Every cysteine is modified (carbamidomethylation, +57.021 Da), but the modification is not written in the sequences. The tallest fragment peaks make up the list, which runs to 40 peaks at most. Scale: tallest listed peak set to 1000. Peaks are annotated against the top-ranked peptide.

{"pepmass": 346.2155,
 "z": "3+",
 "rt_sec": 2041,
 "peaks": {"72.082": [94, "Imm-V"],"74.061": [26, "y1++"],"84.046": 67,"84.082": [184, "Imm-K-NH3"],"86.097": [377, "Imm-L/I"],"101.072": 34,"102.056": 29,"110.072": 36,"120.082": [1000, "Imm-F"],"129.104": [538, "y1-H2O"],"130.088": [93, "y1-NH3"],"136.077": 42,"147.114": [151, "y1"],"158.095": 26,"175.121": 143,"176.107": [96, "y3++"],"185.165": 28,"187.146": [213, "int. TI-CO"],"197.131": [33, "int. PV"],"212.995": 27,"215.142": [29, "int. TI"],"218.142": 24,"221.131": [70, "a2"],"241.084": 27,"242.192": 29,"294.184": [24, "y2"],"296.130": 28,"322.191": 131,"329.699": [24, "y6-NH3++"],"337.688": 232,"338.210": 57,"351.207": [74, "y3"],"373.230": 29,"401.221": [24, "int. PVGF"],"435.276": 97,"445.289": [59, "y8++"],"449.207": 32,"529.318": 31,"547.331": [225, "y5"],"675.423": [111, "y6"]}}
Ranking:
1. FTIKPVGFK [99%]
Mods: none | Elemental formula: C52H81N11O11 | Theoretical neutral mass: 1035.6117 Da | Precursor error: +12.5 ppm | Share of listed intensity explained: 75% | Bond coverage: 6 of 8 | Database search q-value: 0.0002 | Protein: Integrin beta-3 (ITGB3, P05106) | Position in protein: 440-448 | Measured neutral mass: 1035.625 Da | Termini: one end was not made by the enzyme

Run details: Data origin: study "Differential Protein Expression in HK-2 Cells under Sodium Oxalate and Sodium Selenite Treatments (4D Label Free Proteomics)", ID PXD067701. Derived from Homo sapiens. Recorded for this sample: strain: HK-2; material: cells. The peptides result from digestion with trypsin. For these measurements the instrument was Q Exactive and fragmentation was done by HCD.